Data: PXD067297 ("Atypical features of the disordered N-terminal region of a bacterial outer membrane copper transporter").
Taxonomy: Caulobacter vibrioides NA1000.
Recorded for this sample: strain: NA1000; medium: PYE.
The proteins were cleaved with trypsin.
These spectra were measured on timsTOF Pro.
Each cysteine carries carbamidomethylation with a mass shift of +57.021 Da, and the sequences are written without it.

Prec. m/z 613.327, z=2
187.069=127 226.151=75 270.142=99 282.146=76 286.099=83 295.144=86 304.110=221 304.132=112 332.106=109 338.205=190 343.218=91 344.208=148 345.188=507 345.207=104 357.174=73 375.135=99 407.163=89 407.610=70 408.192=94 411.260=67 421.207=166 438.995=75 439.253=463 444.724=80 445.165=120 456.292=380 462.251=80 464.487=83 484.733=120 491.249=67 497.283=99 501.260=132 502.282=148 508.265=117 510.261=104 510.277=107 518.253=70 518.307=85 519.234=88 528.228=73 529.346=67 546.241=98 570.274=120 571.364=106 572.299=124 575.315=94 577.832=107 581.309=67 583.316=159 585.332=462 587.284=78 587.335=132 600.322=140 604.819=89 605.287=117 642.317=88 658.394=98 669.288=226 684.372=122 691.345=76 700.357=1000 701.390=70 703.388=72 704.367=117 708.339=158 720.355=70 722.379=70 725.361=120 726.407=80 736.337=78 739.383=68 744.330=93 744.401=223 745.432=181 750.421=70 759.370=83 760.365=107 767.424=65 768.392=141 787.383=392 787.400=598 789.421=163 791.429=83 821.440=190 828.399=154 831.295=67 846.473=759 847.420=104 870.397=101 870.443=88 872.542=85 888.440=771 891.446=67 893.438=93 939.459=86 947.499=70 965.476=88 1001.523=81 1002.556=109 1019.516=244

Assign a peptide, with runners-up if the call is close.
(pyro)-QIITSDELPAR
Chance of being right: 98%
Other contenders: none

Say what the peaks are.
304.11	int TSD
332.11	int SDE
338.21	b3
411.26	a4
439.25	b4
444.72	y8^2
456.29	y4
501.26	y9^2
585.33	y5
700.36	y6
787.40	y7
888.44	y8
1001.52	y9

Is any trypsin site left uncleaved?
There are none.

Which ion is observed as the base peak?
The ion y6 gives the peak at m/z 700.357; it corresponds to the last 6 residues (DELPAR), charge 1+.

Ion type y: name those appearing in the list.
y4, y5, y6, y7, y8 and y9.

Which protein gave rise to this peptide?
DNA 3'-5' helicase (uvrD, A0A0H3C7U0), residues 479 to 489.